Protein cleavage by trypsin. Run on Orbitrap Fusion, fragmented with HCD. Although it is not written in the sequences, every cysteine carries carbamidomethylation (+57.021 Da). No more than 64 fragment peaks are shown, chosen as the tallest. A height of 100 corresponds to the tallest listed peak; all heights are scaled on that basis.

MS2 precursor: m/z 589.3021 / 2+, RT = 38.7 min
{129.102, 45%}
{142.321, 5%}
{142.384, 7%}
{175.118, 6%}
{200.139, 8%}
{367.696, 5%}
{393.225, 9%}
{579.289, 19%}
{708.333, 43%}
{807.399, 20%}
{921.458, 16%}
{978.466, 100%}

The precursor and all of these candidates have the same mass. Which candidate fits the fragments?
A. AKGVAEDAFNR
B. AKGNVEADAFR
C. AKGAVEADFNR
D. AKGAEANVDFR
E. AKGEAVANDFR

Chosen: B (AKGNVEADAFR).

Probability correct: 99%
Annotated peaks:
mz,ion
175.118,y1
393.225,y3
579.289,y5
708.333,y6
807.399,y7
978.466,y9
200.139,b2